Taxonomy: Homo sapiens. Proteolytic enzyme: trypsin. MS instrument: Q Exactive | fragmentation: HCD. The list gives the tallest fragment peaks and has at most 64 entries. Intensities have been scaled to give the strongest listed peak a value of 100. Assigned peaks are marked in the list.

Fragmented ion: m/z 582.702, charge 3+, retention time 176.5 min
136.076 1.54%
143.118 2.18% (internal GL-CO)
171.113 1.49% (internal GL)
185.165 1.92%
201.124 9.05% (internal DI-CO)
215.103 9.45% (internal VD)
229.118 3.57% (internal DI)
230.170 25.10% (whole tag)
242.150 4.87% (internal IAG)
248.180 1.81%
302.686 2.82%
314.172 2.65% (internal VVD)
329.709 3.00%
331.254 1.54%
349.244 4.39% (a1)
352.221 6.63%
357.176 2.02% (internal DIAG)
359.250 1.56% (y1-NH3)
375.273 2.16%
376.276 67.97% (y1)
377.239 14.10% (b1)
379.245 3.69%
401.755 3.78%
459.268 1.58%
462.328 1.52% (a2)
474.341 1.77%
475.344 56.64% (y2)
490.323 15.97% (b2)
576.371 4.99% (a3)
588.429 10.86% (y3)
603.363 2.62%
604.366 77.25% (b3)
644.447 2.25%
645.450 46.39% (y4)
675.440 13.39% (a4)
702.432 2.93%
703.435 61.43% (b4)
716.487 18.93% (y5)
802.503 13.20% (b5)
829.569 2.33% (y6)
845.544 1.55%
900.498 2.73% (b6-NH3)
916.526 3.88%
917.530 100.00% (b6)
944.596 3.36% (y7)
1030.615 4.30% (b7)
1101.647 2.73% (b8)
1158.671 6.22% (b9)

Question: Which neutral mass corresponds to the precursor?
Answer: 1745.084 Da, the result of (m/z minus 1.00728) times 3.

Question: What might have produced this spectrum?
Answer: [+229.1629]-FLNVVDIAGLVK[+229.1629], very strong, 99%

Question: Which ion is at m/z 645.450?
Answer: m/z 645.450, ion y4, the last 4 residues (GLVK), charge 1+.

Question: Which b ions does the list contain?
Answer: b1, b2, b3, b4, b5, b6, b7, b8 and b9.

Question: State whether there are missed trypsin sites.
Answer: Zero.

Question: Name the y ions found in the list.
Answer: y1, y2, y3, y4, y5, y6 and y7.